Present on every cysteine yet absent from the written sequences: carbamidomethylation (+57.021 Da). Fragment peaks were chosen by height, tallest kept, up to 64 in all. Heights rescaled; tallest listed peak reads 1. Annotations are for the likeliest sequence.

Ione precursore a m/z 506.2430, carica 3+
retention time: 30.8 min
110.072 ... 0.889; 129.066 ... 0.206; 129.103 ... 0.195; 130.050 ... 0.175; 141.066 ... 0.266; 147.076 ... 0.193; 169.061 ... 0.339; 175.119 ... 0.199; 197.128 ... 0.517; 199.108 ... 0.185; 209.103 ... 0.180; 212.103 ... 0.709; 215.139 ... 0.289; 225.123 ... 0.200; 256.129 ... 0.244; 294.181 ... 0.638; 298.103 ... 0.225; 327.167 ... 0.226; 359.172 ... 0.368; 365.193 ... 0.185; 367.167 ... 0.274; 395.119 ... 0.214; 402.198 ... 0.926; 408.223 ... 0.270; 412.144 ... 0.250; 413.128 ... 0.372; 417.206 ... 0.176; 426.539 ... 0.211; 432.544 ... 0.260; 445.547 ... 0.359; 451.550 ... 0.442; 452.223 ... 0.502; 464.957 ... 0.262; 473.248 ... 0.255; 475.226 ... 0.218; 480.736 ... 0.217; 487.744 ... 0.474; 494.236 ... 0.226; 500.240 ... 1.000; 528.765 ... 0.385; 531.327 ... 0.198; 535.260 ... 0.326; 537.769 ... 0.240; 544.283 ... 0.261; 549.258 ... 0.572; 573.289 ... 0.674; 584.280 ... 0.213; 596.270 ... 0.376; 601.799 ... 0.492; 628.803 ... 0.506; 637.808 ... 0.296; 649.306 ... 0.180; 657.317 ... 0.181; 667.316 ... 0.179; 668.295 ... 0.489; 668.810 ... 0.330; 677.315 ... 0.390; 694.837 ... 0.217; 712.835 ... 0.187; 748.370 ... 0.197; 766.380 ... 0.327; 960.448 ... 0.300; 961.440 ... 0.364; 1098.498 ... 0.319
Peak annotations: parent-H2O^3+ (500.240); y5 (402.198); Imm-H (110.072); b10-H2O^2+ (549.258); y9^2+ (452.223); y12^2+ (601.799); y10^2+ (487.744); b13-NH3^2+ (677.315); b6-H2O (596.270); b4-NH3 (413.128); b9-NH3 (961.440); b2-NH3 (169.061); y8 (766.380); b10-NH3 (1098.498); b9-H2O (960.448); b7-H2O^2+ (367.167); y11^2+ (544.283); b4-H2O (412.144); internal PTG (256.129); internal PTGA (327.167); b3-NH3 (298.103); y14^2+ (694.837); b9-H2O^2+ (480.736); y2-H2O (129.066); y8-H2O (748.370); y2 (147.076); b14-NH3^2+ (712.835); internal PT (199.108); internal HVQ (365.193); b12^2+ (657.317); internal AH (209.103); y7-H2O (649.306); y7 (667.316)
Putative IDs:
1. QGEDLAHVQHPTGAG (very high)
Molecular formula: C63H97N21O23
Calculated mass: 1515.7066 Da
Explained intensity: 53%
Bond coverage: 10 of 14
From protein: Transmembrane protein 51 (TMEM51, Q9NW97)
Residues whose order the peaks leave open: G2-E3, Q9-H10, P11-T12, A14-G15

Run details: The sample was obtained from Homo sapiens. Fragmentation = HCD.